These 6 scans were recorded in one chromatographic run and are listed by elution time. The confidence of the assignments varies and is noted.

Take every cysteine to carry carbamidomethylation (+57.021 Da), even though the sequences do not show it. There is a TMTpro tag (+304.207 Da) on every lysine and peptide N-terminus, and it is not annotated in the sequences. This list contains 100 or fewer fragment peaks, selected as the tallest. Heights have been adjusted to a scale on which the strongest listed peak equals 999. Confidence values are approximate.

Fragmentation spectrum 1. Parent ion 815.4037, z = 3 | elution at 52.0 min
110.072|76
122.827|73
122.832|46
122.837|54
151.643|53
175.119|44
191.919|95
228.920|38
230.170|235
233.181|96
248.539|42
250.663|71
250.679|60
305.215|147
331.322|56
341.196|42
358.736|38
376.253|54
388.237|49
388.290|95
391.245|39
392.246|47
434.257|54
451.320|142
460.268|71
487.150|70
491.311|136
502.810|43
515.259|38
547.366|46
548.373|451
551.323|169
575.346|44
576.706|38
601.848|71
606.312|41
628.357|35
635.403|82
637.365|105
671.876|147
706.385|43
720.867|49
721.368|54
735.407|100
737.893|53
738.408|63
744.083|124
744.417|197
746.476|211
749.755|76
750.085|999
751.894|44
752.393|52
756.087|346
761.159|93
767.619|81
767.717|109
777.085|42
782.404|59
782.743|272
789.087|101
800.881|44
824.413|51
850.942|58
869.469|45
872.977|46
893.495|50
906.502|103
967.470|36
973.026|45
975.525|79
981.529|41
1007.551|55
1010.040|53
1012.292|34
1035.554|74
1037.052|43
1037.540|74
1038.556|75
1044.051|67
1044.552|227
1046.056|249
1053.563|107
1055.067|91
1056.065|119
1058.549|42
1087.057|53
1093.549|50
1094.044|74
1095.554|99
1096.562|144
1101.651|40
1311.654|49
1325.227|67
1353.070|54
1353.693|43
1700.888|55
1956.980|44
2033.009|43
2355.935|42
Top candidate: AQATSRLS(+79.97)TAS(+79.97)CPTPK
Match confidence: 85%
Not ruled out: AQATS(+79.97)RLSTAS(+79.97)CPTPK - 10%
Positional isomers that this scan does not fully resolve.
Precursor mass error: +2.6 ppm | Order not fixed by the main ion series: Q2-A3, T4-R6, L7-S11, P13-T14
Fragment assignments for the leading candidate: 451.320 -> y1; 548.373 -> y2; 746.476 -> y4; 906.502 -> y5; 376.253 -> b1; 575.346 -> b3; 460.268 -> b6(2+); 975.525 -> y6-H3PO4; 551.323 -> b8-H3PO4(2+); 601.848 -> b9-H3PO4(2+); 1353.693 -> b10-H2O; 637.365 -> b10-H3PO4(2+); 720.867 -> b11-H3PO4(2+); 800.881 -> b12-H3PO4(2+); 782.743 -> p-H3PO4(3+); 305.215 -> tag ion; 721.368 -> b11-H3PO4(2+) iso1

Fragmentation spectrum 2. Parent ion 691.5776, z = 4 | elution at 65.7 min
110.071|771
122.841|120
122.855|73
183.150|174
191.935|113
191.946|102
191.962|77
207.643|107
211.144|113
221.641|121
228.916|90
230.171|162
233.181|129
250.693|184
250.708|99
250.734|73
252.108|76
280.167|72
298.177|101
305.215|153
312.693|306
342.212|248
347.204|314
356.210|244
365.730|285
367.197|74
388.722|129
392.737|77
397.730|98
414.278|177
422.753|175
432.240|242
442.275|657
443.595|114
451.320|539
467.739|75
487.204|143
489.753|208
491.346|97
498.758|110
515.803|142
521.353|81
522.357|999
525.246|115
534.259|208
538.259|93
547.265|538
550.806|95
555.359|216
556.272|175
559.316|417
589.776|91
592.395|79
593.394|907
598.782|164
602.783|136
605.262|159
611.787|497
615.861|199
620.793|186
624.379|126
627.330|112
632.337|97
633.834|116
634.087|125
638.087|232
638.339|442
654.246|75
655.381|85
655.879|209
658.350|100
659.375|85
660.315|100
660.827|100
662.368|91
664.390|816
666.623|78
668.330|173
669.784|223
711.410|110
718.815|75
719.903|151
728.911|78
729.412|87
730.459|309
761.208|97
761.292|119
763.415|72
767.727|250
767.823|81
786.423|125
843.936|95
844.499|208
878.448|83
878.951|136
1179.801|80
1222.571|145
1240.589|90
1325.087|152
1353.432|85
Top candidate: HLS(+79.97)STS(+79.97)DDEPLSSVNHAAK
Match confidence: 80%
Not ruled out: HLS(+79.97)ST(+79.97)SDDEPLSSVNHAAK - 10%; HLSS(+79.97)TS(+79.97)DDEPLSSVNHAAK - 5%
Positional isomers that this scan does not fully resolve.
Fragment assignments for the leading candidate: 451.320 -> y1; 522.357 -> y2; 593.394 -> y3; 730.459 -> y4; 365.730 -> y4(2+); 844.499 -> y5; 422.753 -> y5(2+); 515.803 -> y7(2+); 559.316 -> y8(2+); 615.861 -> y9(2+); 664.390 -> y10(2+); 728.911 -> y11(2+); 786.423 -> y12(2+); 843.936 -> y13(2+); 442.275 -> b1; 221.641 -> b1(2+); 555.359 -> b2; 654.246 -> b8(2+); 550.806 -> y8-NH3(2+); 655.381 -> y10-H2O(2+); 655.879 -> y10-NH3(2+); 719.903 -> y11-H2O(2+); 878.448 -> y14-H3PO4(2+); 624.379 -> b3-H3PO4; 312.693 -> b3-H3PO4(2+); 711.410 -> b4-H3PO4; 356.210 -> b4-H3PO4(2+); 605.262 -> b8-H3PO4(2+); 669.784 -> b9-H3PO4(2+); 414.278 -> a1; 183.150 -> int. PL-CO; 211.144 -> int. PL; 252.108 -> int. NH; 280.167 -> int. PLS-H2O; 298.177 -> int. PLS; 110.071 -> H immonium; 305.215 -> tag ion; 729.412 -> y11(2+) iso1; 878.951 -> y14-H3PO4(2+) iso1

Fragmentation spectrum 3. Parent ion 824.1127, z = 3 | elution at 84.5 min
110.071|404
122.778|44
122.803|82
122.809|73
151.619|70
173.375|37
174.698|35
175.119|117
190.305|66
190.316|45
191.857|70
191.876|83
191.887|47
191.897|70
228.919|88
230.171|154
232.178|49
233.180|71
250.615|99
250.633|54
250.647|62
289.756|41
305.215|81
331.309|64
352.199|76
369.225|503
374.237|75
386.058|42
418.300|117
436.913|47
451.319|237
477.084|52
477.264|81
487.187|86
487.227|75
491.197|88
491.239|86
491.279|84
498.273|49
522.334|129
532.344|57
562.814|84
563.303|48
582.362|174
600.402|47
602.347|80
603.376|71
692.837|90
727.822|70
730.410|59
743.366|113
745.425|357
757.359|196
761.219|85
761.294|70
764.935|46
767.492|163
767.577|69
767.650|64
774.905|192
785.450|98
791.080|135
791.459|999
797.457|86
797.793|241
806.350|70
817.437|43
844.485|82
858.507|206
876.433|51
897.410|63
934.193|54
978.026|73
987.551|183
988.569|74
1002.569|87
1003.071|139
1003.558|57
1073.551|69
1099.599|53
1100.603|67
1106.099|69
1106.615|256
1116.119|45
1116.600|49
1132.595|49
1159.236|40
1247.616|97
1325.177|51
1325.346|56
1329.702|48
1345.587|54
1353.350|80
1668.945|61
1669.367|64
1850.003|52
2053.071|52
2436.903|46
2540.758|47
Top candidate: LNAT(+79.97)ASLEQDKIEPPR
Match confidence: 50%
Not ruled out: LNATAS(+79.97)LEQDKIEPPR - 45%
Positional isomers that this scan does not fully resolve.
Fragment assignments for the leading candidate: 175.119 -> y1; 369.225 -> y3; 498.273 -> y4; 522.334 -> y6(2+); 764.935 -> y10(2+); 418.300 -> b1; 532.344 -> b2; 603.376 -> b3; 352.199 -> y3-NH3; 1668.945 -> y12-H2O; 844.485 -> b6-H3PO4; 1329.702 -> b10-H3PO4; 978.026 -> b12-H2O(2+); 1002.569 -> b13-H3PO4(2+); 791.459 -> p-H3PO4(3+); 305.215 -> tag ion; 1003.071 -> b13-H3PO4(2+) iso1

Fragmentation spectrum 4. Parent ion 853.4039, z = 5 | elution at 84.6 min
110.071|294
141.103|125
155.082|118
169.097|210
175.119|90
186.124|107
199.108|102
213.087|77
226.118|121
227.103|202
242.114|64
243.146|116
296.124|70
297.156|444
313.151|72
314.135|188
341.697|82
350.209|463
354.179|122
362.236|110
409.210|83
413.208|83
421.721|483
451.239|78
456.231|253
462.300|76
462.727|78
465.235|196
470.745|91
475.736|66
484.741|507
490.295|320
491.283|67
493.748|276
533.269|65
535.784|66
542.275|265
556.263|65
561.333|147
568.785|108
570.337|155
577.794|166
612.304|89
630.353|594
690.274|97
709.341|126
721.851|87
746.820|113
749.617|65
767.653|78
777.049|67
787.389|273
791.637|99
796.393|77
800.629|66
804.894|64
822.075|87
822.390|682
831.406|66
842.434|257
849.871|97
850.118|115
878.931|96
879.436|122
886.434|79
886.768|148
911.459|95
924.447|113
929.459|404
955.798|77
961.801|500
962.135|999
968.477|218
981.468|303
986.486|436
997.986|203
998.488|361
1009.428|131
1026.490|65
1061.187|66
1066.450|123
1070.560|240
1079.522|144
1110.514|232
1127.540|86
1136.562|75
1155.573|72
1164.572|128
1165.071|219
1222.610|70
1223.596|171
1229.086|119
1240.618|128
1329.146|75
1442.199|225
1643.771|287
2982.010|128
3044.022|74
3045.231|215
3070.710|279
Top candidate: GQAS(+79.97)PDSGPAQPESIEGLYHTIPEGHLEGHGCPLANR
Match confidence: 99%
Precursor mass error: +0.4 ppm | Order not fixed by the main ion series: S4-Q11, P12-E13, S14-I15, G17-L18, P23-E24, G25-H26, G31-C32, P33-N36
Fragment assignments: 175.119 -> y1; 570.337 -> y5; 787.389 -> y7; 924.447 -> y8; 462.727 -> y8(2+); 981.468 -> y9; 1110.514 -> y10; 1223.596 -> y11; 612.304 -> y11(2+); 709.341 -> y13(2+); 1643.771 -> y15; 822.390 -> y15(2+); 878.931 -> y16(2+); 929.459 -> y17(2+); 997.986 -> y18(2+); 1079.522 -> y19(2+); 1164.572 -> y21(2+); 1229.086 -> y22(2+); 1329.146 -> y24(2+); 886.434 -> y24(3+); 1442.199 -> y26(2+); 961.801 -> y26(3+); 362.236 -> b1; 490.295 -> b2; 561.333 -> b3; 1127.540 -> y20-NH3(2+); 1155.573 -> y21-H2O(2+); 630.353 -> b4-H3PO4; 842.434 -> b6-H3PO4; 1009.428 -> b7-H2O; 986.486 -> b8-H3PO4; 1066.450 -> b8-H2O; 462.300 -> a2; 141.103 -> int. PA-CO; 155.082 -> int. GP; 169.097 -> int. PA; 199.108 -> int. PE-CO; 213.087 -> int. PD; 226.118 -> int. QP; 227.103 -> int. PE; 242.114 -> int. SGP; 296.124 -> int. PES-H2O; 297.156 -> int. PAQ; 313.151 -> int. SGPA; 314.135 -> int. PES; 354.179 -> int. GPAQ; 556.263 -> int. PESIE; 110.071 -> H immonium; 879.436 -> y16(2+) iso1; 886.768 -> y24(3+) iso1; 962.135 -> y26(3+) iso1; 998.488 -> y18(2+) iso1; 1165.071 -> y21(2+) iso1

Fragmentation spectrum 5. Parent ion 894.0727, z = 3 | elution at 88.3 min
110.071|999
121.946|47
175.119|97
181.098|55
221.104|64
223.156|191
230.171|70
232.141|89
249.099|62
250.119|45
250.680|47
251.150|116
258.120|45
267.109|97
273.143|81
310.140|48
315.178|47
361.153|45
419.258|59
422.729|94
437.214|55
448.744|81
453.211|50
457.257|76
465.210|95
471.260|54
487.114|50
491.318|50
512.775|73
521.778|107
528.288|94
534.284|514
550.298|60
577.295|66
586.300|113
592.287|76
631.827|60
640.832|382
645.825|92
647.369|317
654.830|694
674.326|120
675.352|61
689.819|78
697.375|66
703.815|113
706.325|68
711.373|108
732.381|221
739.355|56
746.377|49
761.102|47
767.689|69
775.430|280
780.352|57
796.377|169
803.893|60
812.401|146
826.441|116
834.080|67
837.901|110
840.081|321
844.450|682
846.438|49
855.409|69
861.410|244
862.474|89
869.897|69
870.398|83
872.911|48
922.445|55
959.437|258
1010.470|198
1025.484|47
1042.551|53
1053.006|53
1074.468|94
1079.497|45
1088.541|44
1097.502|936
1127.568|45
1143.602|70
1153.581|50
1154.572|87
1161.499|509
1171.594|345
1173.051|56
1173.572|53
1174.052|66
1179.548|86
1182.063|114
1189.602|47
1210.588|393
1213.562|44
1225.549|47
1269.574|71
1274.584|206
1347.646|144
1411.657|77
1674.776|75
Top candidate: NDLQS(+79.97)PTEHISDYGFGGVM(+15.99)GR
Match confidence: 99%
Precursor mass error: +0.1 ppm | Order not fixed by the main ion series: P6-E8, G16-M19
Fragment assignments: 175.119 -> y1; 232.141 -> y2; 592.287 -> y6; 739.355 -> y7; 796.377 -> y8; 959.437 -> y9; 1074.468 -> y10; 1161.499 -> y11; 1274.584 -> y12; 706.325 -> y13(2+); 869.897 -> y16(2+); 419.258 -> b1; 534.284 -> b2; 647.369 -> b3; 775.430 -> b4; 1269.574 -> b8; 703.815 -> b9(2+); 315.178 -> y3-CH4SO; 528.288 -> y6-CH4SO; 732.381 -> y8-CH4SO; 1010.470 -> y10-CH4SO; 1097.502 -> y11-CH4SO; 1210.588 -> y12-CH4SO; 1347.646 -> y13-CH4SO; 674.326 -> y13-CH4SO(2+); 837.901 -> y16-CH4SO(2+); 844.450 -> b5-H3PO4; 1042.551 -> b7-H3PO4; 1171.594 -> b8-H3PO4; 654.830 -> b9-H3PO4(2+); 711.373 -> b10-H3PO4(2+); 812.401 -> b12-H3PO4(2+); 922.445 -> b14-H3PO4(2+); 1053.006 -> b17-H3PO4(2+); 861.410 -> p-H3PO4(3+); 223.156 -> int. HI-CO; 249.099 -> int. EH-H2O; 251.150 -> int. HI; 267.109 -> int. EH; 361.153 -> int. GGVM(+15.99); 453.211 -> int. HISD; 465.210 -> int. PTEH; 110.071 -> H immonium; 870.398 -> y16(2+) iso1

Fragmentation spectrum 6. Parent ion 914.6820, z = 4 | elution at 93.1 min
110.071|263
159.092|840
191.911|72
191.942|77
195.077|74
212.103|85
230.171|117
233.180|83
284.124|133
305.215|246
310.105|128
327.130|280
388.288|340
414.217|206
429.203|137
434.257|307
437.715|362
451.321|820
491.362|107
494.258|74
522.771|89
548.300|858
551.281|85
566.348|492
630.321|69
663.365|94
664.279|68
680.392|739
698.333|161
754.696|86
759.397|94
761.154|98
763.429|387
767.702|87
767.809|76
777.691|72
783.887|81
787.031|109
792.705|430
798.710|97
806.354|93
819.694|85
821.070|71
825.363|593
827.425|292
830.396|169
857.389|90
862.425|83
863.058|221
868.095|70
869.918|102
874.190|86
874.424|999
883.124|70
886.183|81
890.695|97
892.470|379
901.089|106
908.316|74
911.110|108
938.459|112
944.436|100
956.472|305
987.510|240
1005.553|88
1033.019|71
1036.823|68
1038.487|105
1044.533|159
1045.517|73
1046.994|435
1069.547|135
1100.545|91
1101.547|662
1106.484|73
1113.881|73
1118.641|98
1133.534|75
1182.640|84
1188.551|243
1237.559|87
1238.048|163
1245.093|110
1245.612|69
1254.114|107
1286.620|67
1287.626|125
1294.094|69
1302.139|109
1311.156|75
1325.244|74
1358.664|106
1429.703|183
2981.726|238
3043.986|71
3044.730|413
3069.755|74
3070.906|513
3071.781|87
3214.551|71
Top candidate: ENPNDLGGWAAHGDRES(+79.97)PADLLEM(+15.99)NDK
Match confidence: 99%
Precursor mass error: +2.2 ppm | Order not fixed by the main ion series: P3-N4, G13-D14, R15-A19
Fragment assignments: 451.321 -> y1; 566.348 -> y2; 680.392 -> y3; 827.425 -> y4; 414.217 -> y4(2+); 956.472 -> y5; 1069.547 -> y6; 1182.640 -> y7; 434.257 -> b1; 548.300 -> b2; 759.397 -> b4; 874.424 -> b5; 987.510 -> b6; 1044.533 -> b7; 1101.547 -> b8; 1287.626 -> b9; 1358.664 -> b10; 1429.703 -> b11; 783.887 -> b12(2+); 869.918 -> b14(2+); 787.031 -> b19(3+); 825.363 -> b20(3+); 1294.094 -> b21(2+); 863.058 -> b21(3+); 663.365 -> y3-NH3; 763.429 -> y4-CH4SO; 892.470 -> y5-CH4SO; 938.459 -> y5-H2O; 1005.553 -> y6-CH4SO; 1118.641 -> y7-CH4SO; 1100.545 -> y17-H3PO4(2+); 857.389 -> b5-NH3; 1046.994 -> b17-H3PO4(2+); 1188.551 -> b20-H3PO4(2+); 1245.093 -> b21-H3PO4(2+); 212.103 -> int. NP; 284.124 -> int. PAD; 327.130 -> int. PND; 110.071 -> H immonium; 159.092 -> W immonium; 305.215 -> tag ion

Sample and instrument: Derived from Mus musculus. The study characterises knock-in mice carrying a human autism-linked Dyrk1a frameshift mutation (I48K) and tests whether early chronic lithium treatment rescues their phenotypes. Whole-brain phospho-proteomes were compared between wild-type and mutant mice, vehicle- or lithium-treated, at postnatal day 21. Only two fraction runs are deposited, so each run likely holds several conditions. Experimental condition: material: whole brain; time: postnatal day 21; extract: phosphopeptide immunoaffinity enrichment. Protein cleavage by trypsin. For these measurements the instrument was Orbitrap Fusion and fragmentation was done by HCD.